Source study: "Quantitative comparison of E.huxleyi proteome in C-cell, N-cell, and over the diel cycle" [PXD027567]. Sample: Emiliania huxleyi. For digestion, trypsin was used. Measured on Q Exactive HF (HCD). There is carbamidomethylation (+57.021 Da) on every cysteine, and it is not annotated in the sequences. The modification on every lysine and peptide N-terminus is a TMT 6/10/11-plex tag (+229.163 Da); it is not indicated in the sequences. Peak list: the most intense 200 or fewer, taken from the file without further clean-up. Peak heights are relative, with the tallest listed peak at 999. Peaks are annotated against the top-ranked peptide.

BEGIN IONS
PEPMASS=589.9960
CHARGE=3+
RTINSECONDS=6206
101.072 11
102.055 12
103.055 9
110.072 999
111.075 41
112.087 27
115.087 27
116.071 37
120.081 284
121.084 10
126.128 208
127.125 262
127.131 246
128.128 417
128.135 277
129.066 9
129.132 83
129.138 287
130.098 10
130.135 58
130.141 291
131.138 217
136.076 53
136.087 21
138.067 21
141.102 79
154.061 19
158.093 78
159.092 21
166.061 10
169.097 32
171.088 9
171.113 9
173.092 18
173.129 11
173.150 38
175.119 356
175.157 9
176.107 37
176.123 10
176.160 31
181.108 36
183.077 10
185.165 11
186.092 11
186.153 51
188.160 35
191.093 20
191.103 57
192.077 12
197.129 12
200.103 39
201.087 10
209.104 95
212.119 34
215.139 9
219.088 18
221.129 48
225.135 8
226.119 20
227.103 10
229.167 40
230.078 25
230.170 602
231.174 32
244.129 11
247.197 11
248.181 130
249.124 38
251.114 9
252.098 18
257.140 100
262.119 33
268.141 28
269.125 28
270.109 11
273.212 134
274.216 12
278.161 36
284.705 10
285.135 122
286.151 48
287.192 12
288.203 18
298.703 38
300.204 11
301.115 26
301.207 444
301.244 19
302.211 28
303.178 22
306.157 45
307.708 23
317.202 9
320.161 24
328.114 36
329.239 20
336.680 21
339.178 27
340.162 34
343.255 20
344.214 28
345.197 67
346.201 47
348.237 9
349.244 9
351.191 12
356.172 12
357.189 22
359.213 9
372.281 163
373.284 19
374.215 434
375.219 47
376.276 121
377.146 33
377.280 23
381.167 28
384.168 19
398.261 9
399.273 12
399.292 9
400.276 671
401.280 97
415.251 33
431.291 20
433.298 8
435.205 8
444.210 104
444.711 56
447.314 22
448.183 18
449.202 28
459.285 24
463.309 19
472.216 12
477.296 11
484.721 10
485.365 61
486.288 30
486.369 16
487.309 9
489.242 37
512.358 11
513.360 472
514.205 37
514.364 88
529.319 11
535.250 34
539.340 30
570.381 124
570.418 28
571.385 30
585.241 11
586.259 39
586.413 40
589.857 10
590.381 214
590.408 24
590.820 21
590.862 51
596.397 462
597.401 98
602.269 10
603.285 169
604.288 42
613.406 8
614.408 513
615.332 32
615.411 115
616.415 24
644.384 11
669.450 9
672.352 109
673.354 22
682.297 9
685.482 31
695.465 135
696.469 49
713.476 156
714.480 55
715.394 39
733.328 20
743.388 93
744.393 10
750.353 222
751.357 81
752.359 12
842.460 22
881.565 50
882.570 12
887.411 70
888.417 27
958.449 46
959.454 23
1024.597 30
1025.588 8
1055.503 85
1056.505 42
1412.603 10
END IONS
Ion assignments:
m/z 101.072: immonium Q
m/z 110.072: immonium H
m/z 111.075: immonium H M+1
m/z 112.087: immonium R-NH3
m/z 120.081: immonium F
m/z 121.084: immonium F M+1
m/z 126.128: reporter
m/z 127.125: reporter
m/z 127.131: reporter
m/z 128.128: reporter
m/z 128.135: reporter
m/z 129.132: reporter
m/z 129.138: reporter
m/z 130.135: reporter
m/z 130.141: reporter
m/z 131.138: reporter
m/z 141.102: PA-CO internal
m/z 158.093: y1-NH3
m/z 169.097: PA internal
m/z 175.119: y1
m/z 176.123: y1 M+1
m/z 181.108: AH-CO internal
m/z 197.129: VP internal
m/z 200.103: AQ internal
m/z 209.104: AH internal
m/z 215.139: IT internal
m/z 230.078: ND internal
m/z 230.170: cleaved tag
m/z 231.174: cleaved tag M+1
m/z 257.140: HF-CO internal
m/z 262.119: FN internal
m/z 273.212: a1
m/z 274.216: a1 M+1
m/z 285.135: HF internal
m/z 286.151: y2-NH3
m/z 301.115: NDA internal
m/z 301.207: b1
m/z 302.211: b1 M+1
m/z 303.178: y2
m/z 306.157: PAH internal
m/z 356.172: AHF internal
m/z 357.189: y3-NH3
m/z 372.281: a2
m/z 373.284: a2 M+1
m/z 374.215: y3
m/z 375.219: y3 M+1
m/z 377.146: FND internal
m/z 400.276: b2
m/z 401.280: b2 M+1
m/z 435.205: y7-H2O++
m/z 444.210: y7++
m/z 444.711: y7++ M+1
m/z 448.183: FNDA internal
m/z 472.216: y4-NH3
m/z 485.365: a3
m/z 486.369: a3 M+1
m/z 489.242: y4
m/z 513.360: b3
m/z 514.205: HFND internal
m/z 514.364: b3 M+1
m/z 586.259: y5-NH3
m/z 586.413: a4
m/z 596.397: b4-H2O
m/z 597.401: b4-H2O M+1
m/z 603.285: y5
m/z 604.288: y5 M+1
m/z 614.408: b4
m/z 615.411: b4 M+1
m/z 616.415: b4 M+2
m/z 682.297: PAHFND internal
m/z 685.482: a5
m/z 695.465: b5-H2O
m/z 696.469: b5-H2O M+1
m/z 713.476: b5
m/z 714.480: b5 M+1
m/z 733.328: y6-NH3
m/z 750.353: y6
m/z 751.357: y6 M+1
m/z 752.359: y6 M+2
m/z 881.565: b7
m/z 882.570: b7 M+1
m/z 887.411: y7
m/z 888.417: y7 M+1
m/z 958.449: y8
m/z 959.454: y8 M+1
m/z 1055.503: y9
m/z 1056.505: y9 M+1
First choice: AVITVPAHFNDAQR - firm
Molecular formula: C76[13C]4H127N22[15N]O22; Error: +1.8 ppm; Explained intensity: 78%; Backbone bonds with an ion: 13 of 13; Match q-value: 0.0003; Neutral mass: 1766.966 Da